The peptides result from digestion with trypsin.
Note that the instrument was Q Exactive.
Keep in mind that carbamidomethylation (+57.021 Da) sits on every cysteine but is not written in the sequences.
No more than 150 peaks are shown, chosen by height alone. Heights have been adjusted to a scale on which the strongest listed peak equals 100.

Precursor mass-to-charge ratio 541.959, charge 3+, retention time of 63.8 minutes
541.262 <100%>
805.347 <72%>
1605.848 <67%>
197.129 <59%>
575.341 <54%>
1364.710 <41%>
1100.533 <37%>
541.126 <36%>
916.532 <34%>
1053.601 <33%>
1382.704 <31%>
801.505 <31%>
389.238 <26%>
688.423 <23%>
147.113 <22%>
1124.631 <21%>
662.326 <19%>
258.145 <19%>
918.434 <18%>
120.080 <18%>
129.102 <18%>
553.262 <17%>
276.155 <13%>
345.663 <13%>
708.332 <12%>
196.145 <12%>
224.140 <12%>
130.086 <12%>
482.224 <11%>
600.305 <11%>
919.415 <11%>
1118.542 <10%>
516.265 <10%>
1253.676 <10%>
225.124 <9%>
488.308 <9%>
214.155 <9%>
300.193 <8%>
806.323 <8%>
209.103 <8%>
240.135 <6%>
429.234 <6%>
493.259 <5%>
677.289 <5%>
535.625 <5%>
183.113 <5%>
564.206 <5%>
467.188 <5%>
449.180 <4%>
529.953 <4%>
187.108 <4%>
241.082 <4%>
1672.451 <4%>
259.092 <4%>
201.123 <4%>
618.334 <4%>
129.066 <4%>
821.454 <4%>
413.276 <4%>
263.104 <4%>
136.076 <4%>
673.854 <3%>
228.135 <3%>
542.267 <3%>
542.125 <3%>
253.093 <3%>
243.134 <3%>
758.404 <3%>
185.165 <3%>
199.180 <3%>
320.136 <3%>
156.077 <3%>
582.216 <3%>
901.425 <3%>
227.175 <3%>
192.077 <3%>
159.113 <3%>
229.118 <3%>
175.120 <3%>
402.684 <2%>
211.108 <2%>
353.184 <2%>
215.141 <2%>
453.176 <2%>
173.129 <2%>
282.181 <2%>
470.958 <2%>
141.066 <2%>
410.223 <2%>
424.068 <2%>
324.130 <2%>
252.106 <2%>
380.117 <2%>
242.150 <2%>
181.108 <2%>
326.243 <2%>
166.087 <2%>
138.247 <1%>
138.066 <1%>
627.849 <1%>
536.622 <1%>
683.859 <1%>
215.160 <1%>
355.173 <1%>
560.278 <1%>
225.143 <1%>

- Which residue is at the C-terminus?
  Lysine, symbol K.

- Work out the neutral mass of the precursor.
  In daltons, 1622.855, from (m/z − 1.00728) × 3.

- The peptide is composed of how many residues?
  Its length is 14 residues.

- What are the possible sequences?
  1. QLEEAHN[Deamidated]LISVLEK [99%]

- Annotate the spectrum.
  {"129.102": "y(1)-H2O", "130.086": "y(1)-NH3", "147.113": "y(1)", "159.113": "int(SV-CO)", "173.129": "int(IS-CO)", "181.108": "int(AH-CO)", "183.113": "int(IS-H2O)", "187.108": "int(SV)", "199.180": "int(LI-CO)", "201.123": "int(IS)", "209.103": "int(AH)", "214.155": "a(2)", "215.141": "int(LE-CO)", "215.160": "a(2) isotope", "224.140": "b(2)-H2O", "225.124": "b(2)-NH3", "225.143": "b(2)-H2O isotope", "227.175": "int(LI)", "229.118": "int(N[Deamidated]L)", "241.082": "int(EE-H2O)", "242.150": "b(2)", "243.134": "int(LE)", "253.093": "int(HN[Deamidated])", "258.145": "y(2)-H2O", "259.092": "int(EE)", "276.155": "y(2)", "282.181": "int(ISV-H2O)", "300.193": "int(ISV)", "324.130": "int(AHN[Deamidated])", "345.663": "b(6)-H2O 2+", "353.184": "b(3)-H2O", "389.238": "y(3)", "413.276": "int(LISV)", "429.234": "int(N[Deamidated]LIS)", "453.176": "int(EAHN[Deamidated])", "467.188": "int(EEAH)", "482.224": "b(4)-H2O", "488.308": "y(4)", "516.265": "b(9)-H2O 2+", "553.262": "b(5)-H2O", "575.341": "y(5)", "618.334": "y(11)-H2O 2+", "688.423": "y(6)", "708.332": "b(6)", "801.505": "y(7)", "805.347": "b(7)-H2O", "806.323": "b(7)-NH3", "916.532": "y(8)", "918.434": "b(8)-H2O", "919.415": "b(8)-NH3", "1053.601": "y(9)", "1118.542": "b(10)-H2O", "1124.631": "y(10)", "1253.676": "y(11)", "1364.710": "y(12)-H2O", "1382.704": "y(12)"}

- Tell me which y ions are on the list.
  y1, y2, y3, y4, y5, y6, y7, y8, y9, y10, y11 and y12.

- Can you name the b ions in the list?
  b2 and b6.

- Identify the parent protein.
  Merozoite surface protein 1 (MSP1, Q8I0U8), residues 306 to 319.

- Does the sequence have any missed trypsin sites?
  None were missed.